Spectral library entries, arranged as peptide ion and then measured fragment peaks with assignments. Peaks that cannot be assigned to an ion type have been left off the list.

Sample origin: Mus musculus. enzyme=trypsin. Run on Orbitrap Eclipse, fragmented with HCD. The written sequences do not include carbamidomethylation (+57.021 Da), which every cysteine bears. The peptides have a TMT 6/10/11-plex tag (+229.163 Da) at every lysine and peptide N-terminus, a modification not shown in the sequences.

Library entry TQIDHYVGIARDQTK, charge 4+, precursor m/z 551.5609
mass=110.071; rel=75; ion=imm(H)
mass=136.076; rel=30; ion=imm(Y)
mass=225.098; rel=7; ion=internal DH-CO
mass=230.170; rel=35; ion=intact tag
mass=253.093; rel=6; ion=internal DH
mass=273.134; rel=6; ion=internal HY-CO
mass=301.129; rel=4; ion=internal HY
mass=303.223; rel=4; ion=a1
mass=320.160; rel=3; ion=internal YVG
mass=331.218; rel=11; ion=b1
mass=376.276; rel=17; ion=y1
mass=403.721; rel=5; ion=b5-H2O 2+
mass=412.727; rel=27; ion=b5 2+
mass=431.281; rel=5; ion=a2
mass=441.266; rel=3; ion=b2-H2O
mass=459.276; rel=36; ion=b2
mass=474.277; rel=3; ion=y6 2+
mass=477.323; rel=8; ion=y2
mass=494.258; rel=3; ion=b6 2+
mass=530.819; rel=4; ion=y7 2+
mass=544.365; rel=7; ion=a3
mass=559.329; rel=33; ion=y8 2+
mass=572.360; rel=11; ion=b3
mass=588.355; rel=5; ion=y3-NH3
mass=600.352; rel=4; ion=y9-NH3 2+
mass=605.381; rel=8; ion=y3
mass=608.863; rel=44; ion=y9 2+
mass=687.386; rel=100; ion=b4
mass=690.395; rel=26; ion=y10 2+
mass=720.408; rel=7; ion=y4
mass=758.924; rel=4; ion=y11 2+
mass=796.451; rel=3; ion=a5
mass=806.433; rel=5; ion=b5-H2O
mass=824.445; rel=10; ion=b5
mass=930.519; rel=4; ion=y6-NH3
Confidence: very high

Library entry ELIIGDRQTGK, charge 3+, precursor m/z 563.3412
mass=199.180; rel=8; ion=internal LI-CO
mass=227.175; rel=6; ion=internal LI
mass=230.170; rel=96; ion=intact tag
mass=331.218; rel=28; ion=a1
mass=359.213; rel=70; ion=b1
mass=376.276; rel=18; ion=y1
mass=401.243; rel=10; ion=y5-NH3 2+
mass=409.756; rel=48; ion=y5 2+
mass=433.297; rel=54; ion=y2
mass=444.302; rel=18; ion=a2
mass=472.297; rel=94; ion=b2
mass=513.811; rel=16; ion=b7 2+
mass=534.345; rel=49; ion=y3
mass=552.322; rel=11; ion=y8 2+
mass=557.386; rel=14; ion=a3
mass=585.381; rel=100; ion=b3
mass=608.864; rel=10; ion=y9 2+
mass=644.393; rel=6; ion=y4-H2O
mass=645.377; rel=18; ion=y4-NH3
mass=662.403; rel=24; ion=y4
mass=665.405; rel=23; ion=y10 2+
mass=698.465; rel=31; ion=b4
mass=755.486; rel=10; ion=b5
mass=801.478; rel=6; ion=y5-NH3
mass=870.512; rel=33; ion=b6
mass=973.526; rel=18; ion=y7-NH3
mass=990.552; rel=6; ion=y7
mass=1009.587; rel=7; ion=b7-NH3
mass=1086.610; rel=8; ion=y8-NH3
mass=1103.636; rel=6; ion=y8
Confidence: very high